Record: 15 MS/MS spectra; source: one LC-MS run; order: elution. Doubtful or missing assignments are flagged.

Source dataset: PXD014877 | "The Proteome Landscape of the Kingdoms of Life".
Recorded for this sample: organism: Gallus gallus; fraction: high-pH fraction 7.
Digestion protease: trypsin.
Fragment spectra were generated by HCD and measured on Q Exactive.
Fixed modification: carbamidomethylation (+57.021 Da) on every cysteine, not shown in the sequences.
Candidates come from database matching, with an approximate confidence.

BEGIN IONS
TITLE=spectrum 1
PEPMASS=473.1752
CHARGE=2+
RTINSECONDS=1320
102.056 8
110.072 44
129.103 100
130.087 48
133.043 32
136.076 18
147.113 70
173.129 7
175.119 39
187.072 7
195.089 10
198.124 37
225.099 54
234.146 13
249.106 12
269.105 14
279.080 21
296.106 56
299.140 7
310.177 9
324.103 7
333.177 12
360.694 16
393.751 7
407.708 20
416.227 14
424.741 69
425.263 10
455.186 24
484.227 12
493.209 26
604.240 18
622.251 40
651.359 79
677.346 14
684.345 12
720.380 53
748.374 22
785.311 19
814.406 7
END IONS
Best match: CYECGEK
Certainty: 0.90
Ions assigned:
102.056 → Imm-E
129.103 → y1-H2O
130.087 → y1-NH3
133.043 → a1
136.076 → Imm-Y
147.113 → y1
296.106 → a2
324.103 → b2
333.177 → y3
493.209 → y4
604.240 → y5-H2O
622.251 → y5
785.311 → y6

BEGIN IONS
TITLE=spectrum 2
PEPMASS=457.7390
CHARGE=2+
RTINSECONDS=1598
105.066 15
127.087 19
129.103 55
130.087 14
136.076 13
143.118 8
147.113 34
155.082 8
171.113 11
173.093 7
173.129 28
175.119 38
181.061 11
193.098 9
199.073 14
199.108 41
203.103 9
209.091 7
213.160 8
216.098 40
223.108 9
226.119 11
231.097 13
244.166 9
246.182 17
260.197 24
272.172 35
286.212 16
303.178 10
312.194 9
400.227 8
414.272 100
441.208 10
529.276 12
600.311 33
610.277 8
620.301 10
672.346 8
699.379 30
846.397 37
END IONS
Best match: SQVAAPADR
Certainty: 0.75
Could also be: NTVAPEQR, probability 0.05
Ions assigned under the best match:
175.119 → y1
199.073 → b2-NH3
216.098 → b2
441.208 → y4-NH3
529.276 → y5
600.311 → y6
699.379 → y7

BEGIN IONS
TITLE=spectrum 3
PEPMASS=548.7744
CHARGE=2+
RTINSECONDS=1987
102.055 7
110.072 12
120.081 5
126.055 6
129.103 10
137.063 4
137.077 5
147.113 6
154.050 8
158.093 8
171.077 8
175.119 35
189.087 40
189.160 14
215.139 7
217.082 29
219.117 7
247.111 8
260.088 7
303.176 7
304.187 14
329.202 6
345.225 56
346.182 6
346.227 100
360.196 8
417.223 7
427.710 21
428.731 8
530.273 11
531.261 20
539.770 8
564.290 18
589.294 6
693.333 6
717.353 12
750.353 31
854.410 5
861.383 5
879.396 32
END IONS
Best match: EIHQDELGR
Certainty: 0.85
From protein: Coiled-coil domain-containing protein 102A (CCDC102A, A0A1D5P017) | Taxon: Gallus gallus
Ions assigned:
102.055 → a1
110.072 → Imm-H
158.093 → y1-NH3
175.119 → y1
215.139 → a2
345.225 → y3
427.710 → y7 2+
539.770 → precursor-H2O 2+
589.294 → y5
717.353 → y6
854.410 → y7

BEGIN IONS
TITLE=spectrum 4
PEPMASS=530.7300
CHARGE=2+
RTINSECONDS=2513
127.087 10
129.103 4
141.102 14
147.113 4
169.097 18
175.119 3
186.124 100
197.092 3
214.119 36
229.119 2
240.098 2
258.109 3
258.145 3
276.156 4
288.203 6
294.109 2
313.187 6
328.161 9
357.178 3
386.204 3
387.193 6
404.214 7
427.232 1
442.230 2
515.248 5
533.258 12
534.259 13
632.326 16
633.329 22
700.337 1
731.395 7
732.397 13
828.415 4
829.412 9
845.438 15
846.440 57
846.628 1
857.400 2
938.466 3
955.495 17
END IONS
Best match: not identified
Several fragments fit a peptide of similar m/z: NVNVVEQEK (2+), giving y1 147.113, b2 214.119, y2 276.156, b3 328.161, y3 404.214, b4 427.232, y4 533.258, y5 632.326, y6 731.395, y7 845.438

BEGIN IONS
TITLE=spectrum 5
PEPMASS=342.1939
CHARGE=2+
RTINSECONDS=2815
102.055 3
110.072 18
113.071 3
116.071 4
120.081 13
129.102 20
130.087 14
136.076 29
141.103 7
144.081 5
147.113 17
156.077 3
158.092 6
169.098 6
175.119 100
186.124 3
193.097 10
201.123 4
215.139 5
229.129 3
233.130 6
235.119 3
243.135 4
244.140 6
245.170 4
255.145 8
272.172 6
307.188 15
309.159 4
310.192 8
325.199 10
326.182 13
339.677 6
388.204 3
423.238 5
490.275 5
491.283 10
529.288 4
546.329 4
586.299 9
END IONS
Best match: unassigned

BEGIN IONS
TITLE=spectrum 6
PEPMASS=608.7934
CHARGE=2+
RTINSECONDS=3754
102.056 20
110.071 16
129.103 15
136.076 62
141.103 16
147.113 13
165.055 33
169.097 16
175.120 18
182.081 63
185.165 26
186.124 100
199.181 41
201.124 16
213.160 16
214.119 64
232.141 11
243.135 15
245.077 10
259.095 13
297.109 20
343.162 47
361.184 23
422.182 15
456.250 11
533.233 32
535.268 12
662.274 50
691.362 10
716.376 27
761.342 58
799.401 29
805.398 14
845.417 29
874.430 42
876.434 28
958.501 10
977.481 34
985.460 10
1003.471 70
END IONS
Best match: NVELVEGDEGR
Certainty: 0.98
Ions assigned:
102.056 → Imm-E
175.120 → y1
185.165 → internal LV-CO
186.124 → a2
213.160 → internal LV
214.119 → b2
232.141 → y2
243.135 → internal EL
245.077 → internal DE
343.162 → b3
361.184 → y3
456.250 → b4
533.233 → y5
662.274 → y6
761.342 → y7
874.430 → y8
1003.471 → y9

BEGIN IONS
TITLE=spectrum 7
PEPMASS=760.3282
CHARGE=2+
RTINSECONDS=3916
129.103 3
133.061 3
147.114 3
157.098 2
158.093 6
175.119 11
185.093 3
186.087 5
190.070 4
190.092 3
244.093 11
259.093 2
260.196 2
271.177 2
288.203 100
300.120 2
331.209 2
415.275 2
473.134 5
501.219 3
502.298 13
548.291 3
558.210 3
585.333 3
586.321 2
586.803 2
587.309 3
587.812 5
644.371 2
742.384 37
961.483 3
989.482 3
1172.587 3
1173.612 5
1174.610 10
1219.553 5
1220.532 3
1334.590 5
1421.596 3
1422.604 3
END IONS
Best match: NADDDDTEEALGVR
Certainty: 0.90
From protein: Probable ATP-dependent RNA helicase DDX47 (DDX47, Q5ZLB0) | Taxon: Gallus gallus
Ions assigned:
158.093 → a2
175.119 → y1
186.087 → b2
331.209 → y3
644.371 → y6
989.482 → y9
1219.553 → y11

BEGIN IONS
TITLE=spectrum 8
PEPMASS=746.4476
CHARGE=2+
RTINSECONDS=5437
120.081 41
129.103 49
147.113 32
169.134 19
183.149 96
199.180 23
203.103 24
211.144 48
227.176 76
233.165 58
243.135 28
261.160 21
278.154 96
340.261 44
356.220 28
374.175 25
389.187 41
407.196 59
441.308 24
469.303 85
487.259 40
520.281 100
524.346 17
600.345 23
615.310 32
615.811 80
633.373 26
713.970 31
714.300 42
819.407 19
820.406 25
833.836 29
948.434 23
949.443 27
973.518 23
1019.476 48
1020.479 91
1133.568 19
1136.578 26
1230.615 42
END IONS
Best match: unassigned

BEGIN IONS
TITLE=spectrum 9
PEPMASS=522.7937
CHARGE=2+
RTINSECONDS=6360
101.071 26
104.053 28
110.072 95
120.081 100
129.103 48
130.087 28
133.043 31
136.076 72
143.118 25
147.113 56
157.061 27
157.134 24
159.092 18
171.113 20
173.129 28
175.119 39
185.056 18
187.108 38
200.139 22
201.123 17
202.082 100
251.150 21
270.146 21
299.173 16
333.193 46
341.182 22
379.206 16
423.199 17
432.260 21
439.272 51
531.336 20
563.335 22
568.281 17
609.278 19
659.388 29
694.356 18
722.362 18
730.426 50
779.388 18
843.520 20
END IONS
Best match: SNLAQVVWK
Certainty: 0.99
From protein: Semaphorin-4D (SEMA4D, A0A8V0Y4Y4) | Taxon: Gallus gallus
Ions assigned:
101.071 → Imm-Q
129.103 → y1-H2O
130.087 → y1-NH3
147.113 → y1
159.092 → Imm-W
185.056 → b2-NH3
202.082 → b2
299.173 → internal NLA
333.193 → y2
432.260 → y3
531.336 → y4
659.388 → y5
730.426 → y6
843.520 → y7

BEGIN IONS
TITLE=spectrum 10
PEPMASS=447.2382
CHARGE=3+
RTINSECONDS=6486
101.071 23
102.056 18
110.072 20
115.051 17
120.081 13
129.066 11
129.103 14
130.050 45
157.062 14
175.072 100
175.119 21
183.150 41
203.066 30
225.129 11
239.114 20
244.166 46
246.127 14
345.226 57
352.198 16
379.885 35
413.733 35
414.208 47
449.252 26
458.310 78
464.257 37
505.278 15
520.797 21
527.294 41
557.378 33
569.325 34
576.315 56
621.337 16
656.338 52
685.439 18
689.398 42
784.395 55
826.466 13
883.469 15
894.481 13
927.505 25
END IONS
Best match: DSPITHIAFNPK
Certainty: 0.99
From protein: UTP4 small subunit processome component (UTP4, A0A8V0XWI9) | Taxon: Gallus gallus
Ions assigned:
110.072 → Imm-H
120.081 → Imm-F
129.103 → y1-H2O
175.072 → a2
203.066 → b2
244.166 → y2
352.198 → internal ITH
379.885 → y10 3+
413.733 → y7 2+
449.252 → internal PITH
464.257 → y8 2+
505.278 → y4
520.797 → y9 2+
569.325 → y10 2+
576.315 → y5
689.398 → y6
826.466 → y7
927.505 → y8
Probably co-isolated: RQELEQVLGIR (3+), giving y1 175.119, y3 345.226, b3 414.208, y4 458.310, b4 527.294, y5 557.378, b5 656.338, y6 685.439, b6 784.395, b7 883.469

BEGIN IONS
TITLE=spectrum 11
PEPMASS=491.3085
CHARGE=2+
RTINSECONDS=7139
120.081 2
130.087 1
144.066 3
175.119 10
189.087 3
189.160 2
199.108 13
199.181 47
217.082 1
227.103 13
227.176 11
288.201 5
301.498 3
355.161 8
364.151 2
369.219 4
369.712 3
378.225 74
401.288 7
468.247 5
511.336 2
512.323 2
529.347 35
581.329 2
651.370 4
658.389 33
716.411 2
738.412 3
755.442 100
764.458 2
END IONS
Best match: LLPEQLIR
Certainty: 0.95
From protein: Nucleoporin 205 (NUP205, E1BV83) | Taxon: Gallus gallus
Ions assigned:
175.119 → y1
199.108 → internal PE-CO
199.181 → a2
227.103 → internal PE
227.176 → b2
288.201 → y2
355.161 → internal PEQ
369.219 → y6-H2O 2+
369.712 → y6-NH3 2+
378.225 → y6 2+
401.288 → y3
468.247 → internal LPEQ
511.336 → y4-H2O
512.323 → y4-NH3
529.347 → y4
581.329 → b5
658.389 → y5
738.412 → y6-NH3
755.442 → y6

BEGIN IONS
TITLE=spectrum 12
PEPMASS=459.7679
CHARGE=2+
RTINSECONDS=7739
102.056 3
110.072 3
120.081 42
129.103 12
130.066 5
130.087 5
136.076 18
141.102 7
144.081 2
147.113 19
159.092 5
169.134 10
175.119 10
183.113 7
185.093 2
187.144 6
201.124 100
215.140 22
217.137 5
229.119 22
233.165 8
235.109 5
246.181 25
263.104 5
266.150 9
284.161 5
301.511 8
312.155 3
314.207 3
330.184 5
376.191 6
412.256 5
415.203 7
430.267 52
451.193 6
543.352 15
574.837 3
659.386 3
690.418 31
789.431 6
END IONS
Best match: DLFLPSVK
Certainty: 0.85
Ions assigned:
120.081 → Imm-F
129.103 → y1-H2O
130.087 → y1-NH3
147.113 → y1
185.093 → internal PS
201.124 → a2
229.119 → b2
246.181 → y2
266.150 → internal PSV-H2O
284.161 → internal PSV
376.191 → b3
412.256 → y4-H2O
430.267 → y4
543.352 → y5
690.418 → y6

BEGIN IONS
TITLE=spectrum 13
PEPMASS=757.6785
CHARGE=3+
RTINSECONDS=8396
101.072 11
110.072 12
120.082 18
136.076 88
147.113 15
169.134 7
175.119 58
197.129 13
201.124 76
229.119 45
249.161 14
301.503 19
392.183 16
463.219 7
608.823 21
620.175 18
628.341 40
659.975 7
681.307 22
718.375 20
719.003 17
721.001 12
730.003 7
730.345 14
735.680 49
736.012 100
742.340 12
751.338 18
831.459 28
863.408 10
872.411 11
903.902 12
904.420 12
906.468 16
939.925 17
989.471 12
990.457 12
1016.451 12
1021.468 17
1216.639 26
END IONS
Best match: unassigned

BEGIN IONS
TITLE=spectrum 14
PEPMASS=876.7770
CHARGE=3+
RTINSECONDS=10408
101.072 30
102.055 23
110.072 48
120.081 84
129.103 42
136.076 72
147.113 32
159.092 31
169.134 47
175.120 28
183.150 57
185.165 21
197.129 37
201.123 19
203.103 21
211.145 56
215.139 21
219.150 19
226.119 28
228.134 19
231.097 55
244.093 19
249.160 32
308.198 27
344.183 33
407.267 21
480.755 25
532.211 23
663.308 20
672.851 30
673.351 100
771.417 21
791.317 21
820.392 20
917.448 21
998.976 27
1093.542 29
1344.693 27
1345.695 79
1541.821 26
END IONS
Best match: TELVGPAHLIHEYVEYSSVLDEK
Certainty: 0.35
Ions assigned:
102.055 → Imm-E
110.072 → Imm-H
129.103 → y1-H2O
136.076 → Imm-Y
147.113 → y1
203.103 → a2
226.119 → internal GPA
231.097 → b2
344.183 → b3
673.351 → y6-NH3
771.417 → b14-H2O 2+
917.448 → b16-H2O 2+
1093.542 → y19 2+
1541.821 → b14-H2O

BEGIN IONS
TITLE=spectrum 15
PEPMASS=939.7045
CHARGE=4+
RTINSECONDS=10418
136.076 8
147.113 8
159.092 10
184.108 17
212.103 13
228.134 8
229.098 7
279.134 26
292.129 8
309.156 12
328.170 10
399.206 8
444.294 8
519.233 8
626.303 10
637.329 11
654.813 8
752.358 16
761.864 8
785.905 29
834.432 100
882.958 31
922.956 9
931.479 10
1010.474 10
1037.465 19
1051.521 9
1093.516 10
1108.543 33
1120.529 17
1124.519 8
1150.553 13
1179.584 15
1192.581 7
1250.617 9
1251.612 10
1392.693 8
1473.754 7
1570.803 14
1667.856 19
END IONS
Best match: VQAEHAESGQLTGVDLNTGEPMVAAAAGIWDNYNVK
Certainty: 0.90
Ions assigned:
136.076 → Imm-Y
147.113 → y1
159.092 → Imm-W
228.134 → b2
328.170 → internal PMV
399.206 → internal PMVA
519.233 → b10 2+
626.303 → b12 2+
637.329 → y5
654.813 → b13 2+
752.358 → y6
761.864 → b15 2+
1010.474 → b20-NH3 2+
1037.465 → b10
1051.521 → y8
1108.543 → y9
1124.519 → b22-NH3 2+
1150.553 → b11
1179.584 → y10
1250.617 → y11
1251.612 → y11 13C
1392.693 → y13
1473.754 → y14-H2O